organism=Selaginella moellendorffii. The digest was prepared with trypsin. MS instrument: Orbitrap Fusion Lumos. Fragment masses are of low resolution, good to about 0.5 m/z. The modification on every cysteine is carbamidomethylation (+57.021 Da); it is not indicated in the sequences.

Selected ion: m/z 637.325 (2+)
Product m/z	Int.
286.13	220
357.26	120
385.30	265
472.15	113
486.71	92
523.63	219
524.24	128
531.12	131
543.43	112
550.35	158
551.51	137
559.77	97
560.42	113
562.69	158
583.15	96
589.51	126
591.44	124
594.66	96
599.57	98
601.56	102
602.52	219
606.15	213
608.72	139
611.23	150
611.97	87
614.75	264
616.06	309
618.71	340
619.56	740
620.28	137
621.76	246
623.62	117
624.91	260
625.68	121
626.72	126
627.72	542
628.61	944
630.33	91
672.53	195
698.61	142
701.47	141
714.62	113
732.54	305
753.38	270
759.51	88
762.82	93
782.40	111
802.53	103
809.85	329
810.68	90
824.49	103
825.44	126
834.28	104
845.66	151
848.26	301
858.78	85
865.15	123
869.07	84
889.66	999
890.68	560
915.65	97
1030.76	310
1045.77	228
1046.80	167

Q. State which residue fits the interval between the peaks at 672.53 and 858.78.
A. Between the peaks lies a gap of 186.25, matching tryptophan (W), for which the residue mass is 186.08.

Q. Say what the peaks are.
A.
- b3, 286.13
- b4, 385.30
- y10(2+), 523.63
- y5, 602.52
- p-18(2+), 628.61
- b7, 672.53
- y6, 701.47
- y7, 802.53
- b8, 858.78
- y8, 889.66
- y8 iso1, 890.68
- b9, 915.65
- b10, 1030.76
- y10, 1045.77
- y10 iso1, 1046.80

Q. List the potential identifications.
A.
1. DLGVSTVWGDPK, probability 0.99

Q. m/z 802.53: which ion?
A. You are looking at y7 at m/z 802.53, which corresponds to the last 7 residues (TVWGDPK), charge 1+.

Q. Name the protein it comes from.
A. NAD-dependent epimerase/dehydratase domain-containing protein (SELMODRAFT_448337, D8T6L2), residues 135 to 146; it is shared, with other genes numbering 2.